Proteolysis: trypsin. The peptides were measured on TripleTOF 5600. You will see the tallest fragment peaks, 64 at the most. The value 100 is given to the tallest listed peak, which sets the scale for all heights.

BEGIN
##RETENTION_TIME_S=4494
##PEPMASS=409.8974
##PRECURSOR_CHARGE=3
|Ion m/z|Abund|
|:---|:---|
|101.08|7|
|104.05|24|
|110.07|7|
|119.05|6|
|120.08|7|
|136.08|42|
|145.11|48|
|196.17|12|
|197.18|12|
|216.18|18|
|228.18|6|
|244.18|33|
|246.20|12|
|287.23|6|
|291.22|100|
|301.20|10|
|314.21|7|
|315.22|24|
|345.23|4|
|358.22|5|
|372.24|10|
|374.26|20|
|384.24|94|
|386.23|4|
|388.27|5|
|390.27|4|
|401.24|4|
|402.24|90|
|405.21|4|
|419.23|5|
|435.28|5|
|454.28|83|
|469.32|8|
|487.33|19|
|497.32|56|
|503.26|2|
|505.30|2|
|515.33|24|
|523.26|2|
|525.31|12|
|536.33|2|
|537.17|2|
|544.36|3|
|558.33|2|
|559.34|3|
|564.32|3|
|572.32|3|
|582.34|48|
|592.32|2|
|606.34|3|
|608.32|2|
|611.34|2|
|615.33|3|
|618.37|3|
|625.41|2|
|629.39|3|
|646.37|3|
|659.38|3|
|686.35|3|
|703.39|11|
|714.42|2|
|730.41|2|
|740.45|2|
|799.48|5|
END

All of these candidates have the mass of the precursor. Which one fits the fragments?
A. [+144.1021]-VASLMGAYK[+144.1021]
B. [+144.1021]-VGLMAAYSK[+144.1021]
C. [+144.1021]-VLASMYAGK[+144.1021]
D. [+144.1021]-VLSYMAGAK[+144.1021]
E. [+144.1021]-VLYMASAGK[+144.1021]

A.

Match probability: 99%
Fragment assignments: {"291.22": "y1", "454.28": "y2", "525.31": "y3", "582.34": "y4", "244.18": "b1", "315.22": "b2", "402.24": "b3", "515.33": "b4", "646.37": "b5", "703.39": "b6", "384.24": "b3-H2O", "497.32": "b4-H2O", "216.18": "a1", "374.26": "a3", "104.05": "imm M", "136.08": "imm Y"}